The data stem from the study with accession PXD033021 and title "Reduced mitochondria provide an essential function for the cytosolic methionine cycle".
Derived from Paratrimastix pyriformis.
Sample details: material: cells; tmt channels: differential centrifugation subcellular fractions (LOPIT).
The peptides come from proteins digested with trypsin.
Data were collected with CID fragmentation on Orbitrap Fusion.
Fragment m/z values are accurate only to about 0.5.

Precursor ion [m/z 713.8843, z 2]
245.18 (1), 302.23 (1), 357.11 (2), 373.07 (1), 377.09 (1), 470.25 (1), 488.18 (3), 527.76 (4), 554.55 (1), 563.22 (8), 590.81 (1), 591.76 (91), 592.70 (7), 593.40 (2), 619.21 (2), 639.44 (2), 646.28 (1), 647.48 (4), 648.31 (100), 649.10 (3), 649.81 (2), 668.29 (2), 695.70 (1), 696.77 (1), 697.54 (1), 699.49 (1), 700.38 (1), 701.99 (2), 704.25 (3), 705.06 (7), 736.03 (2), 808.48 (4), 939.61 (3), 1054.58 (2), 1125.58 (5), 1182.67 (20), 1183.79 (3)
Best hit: [TMT6plex]-FFGNLMDAGLL
Est. probability: 99%
Other contenders: -
Calculated monoisotopic mass: 1425.7529 Da
Cleavages seen: 5 of 10
Termini: one end was not made by the enzyme
Residues the ladder does not order: F1-L5
Explained peaks: y(2) (245.18) | y(3) (302.23) | y(5) (488.18) | y(6) (619.21) | b(5) (808.48) | b(6) (939.61) | b(7) (1054.58) | b(8) (1125.58) | b(9) (1182.67) | b(3)-H2O (563.22) | precursor-H2O 2+ (705.06) | b(9) 13C (1183.79)